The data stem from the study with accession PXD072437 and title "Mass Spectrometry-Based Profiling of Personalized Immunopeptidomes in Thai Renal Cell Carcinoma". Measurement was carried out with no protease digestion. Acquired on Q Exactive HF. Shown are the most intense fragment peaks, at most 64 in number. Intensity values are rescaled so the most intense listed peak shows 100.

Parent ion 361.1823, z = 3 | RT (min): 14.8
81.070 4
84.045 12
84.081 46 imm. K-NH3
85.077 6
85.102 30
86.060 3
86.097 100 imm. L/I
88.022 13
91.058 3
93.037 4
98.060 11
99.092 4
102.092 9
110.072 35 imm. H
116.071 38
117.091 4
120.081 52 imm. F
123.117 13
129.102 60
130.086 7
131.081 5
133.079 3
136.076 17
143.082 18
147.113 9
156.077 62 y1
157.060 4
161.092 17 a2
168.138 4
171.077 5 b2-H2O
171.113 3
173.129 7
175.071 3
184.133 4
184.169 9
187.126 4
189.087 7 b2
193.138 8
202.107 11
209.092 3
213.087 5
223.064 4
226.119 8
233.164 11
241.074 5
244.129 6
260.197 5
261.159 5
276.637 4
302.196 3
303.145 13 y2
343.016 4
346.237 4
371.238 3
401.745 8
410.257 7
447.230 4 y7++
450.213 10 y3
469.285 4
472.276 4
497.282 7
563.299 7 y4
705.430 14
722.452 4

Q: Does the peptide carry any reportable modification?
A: Modifications to report: none.

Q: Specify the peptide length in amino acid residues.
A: 9 residues long.

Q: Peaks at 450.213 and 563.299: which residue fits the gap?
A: Measured gap 113.086 versus residue mass 113.084: a match to leucine or isoleucine (L/I).

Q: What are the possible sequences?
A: STSDKIFFH (98%)

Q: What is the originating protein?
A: WD repeat and FYVE domain-containing protein 3 (WDFY3, Q8IZQ1), residues 2995 to 3003.

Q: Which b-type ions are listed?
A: b2.